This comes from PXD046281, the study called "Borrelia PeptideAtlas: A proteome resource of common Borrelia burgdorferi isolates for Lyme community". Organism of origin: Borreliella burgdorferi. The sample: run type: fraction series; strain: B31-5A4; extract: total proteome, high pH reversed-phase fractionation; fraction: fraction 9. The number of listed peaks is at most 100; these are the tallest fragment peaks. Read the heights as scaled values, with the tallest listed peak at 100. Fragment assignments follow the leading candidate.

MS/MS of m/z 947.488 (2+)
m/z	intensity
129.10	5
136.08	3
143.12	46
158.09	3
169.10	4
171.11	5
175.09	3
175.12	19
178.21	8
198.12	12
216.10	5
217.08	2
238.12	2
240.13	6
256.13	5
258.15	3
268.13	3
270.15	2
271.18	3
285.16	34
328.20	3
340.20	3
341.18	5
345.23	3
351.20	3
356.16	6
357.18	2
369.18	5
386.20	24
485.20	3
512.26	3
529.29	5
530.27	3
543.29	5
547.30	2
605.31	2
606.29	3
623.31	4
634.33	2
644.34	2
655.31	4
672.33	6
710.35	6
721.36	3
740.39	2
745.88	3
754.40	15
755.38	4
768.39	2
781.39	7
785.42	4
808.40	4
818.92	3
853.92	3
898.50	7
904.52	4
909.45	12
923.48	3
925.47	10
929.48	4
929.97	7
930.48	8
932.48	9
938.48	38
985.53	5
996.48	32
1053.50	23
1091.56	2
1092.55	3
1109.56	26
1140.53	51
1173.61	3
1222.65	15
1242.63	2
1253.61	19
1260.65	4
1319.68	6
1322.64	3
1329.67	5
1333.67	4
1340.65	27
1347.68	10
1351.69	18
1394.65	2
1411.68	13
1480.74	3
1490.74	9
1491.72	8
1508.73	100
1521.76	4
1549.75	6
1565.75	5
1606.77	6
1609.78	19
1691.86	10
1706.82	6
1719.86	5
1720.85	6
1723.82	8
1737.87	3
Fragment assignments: 175.12 -> y1 +R, 345.23 -> y3 +GL, 547.30 -> y4 +W[+15.9949], 634.33 -> y5 +S, 721.36 -> y6 +S, 808.40 -> y7 +S, 909.45 -> y8 +T, 996.48 -> y9 +S, 1109.56 -> y10 +L, 1222.65 -> y11 +I, 1351.69 -> y12 +E, 754.40 -> y13²⁺ +R, 818.92 -> y14²⁺ +E, 171.11 -> b2 +GL, 258.15 -> b3 +S, 543.29 -> b5 +ER, 672.33 -> b6 +E, 785.42 -> b7 +I, 898.50 -> b8 +L, 985.53 -> b9 +S, 1173.61 -> b11 +TS, 1260.65 -> b12 +S, 1347.68 -> b13 +S, 1549.75 -> b14 +W[+15.9949], 1606.77 -> b15 +G, 1719.86 -> b16 +L, 158.09 -> y1-NH3, 271.18 -> y2-NH3, 328.20 -> y3-NH3, 529.29 -> y4-H2O, 530.27 -> y4-NH3, 1333.67 -> y12-H2O, 745.88 -> y13-NH3²⁺, 853.92 -> y15-NH3²⁺, 240.13 -> b3-H2O, 369.18 -> b4-H2O, 655.31 -> b6-NH3, 768.39 -> b7-NH3, 1242.63 -> b12-H2O, 1329.67 -> b13-H2O, 143.12 -> a2, 644.34 -> a6, 1319.68 -> a13, 1521.76 -> a14, 1691.86 -> a16, 938.48 -> parent-H2O²⁺, 217.08 -> SE internal, 1720.85 -> b16+i
Best hit: GLSEREILSTSSSW[+15.9949]GLR [near certain, 99%]
Intensity explained: 43%; Cleavages seen: 15 of 16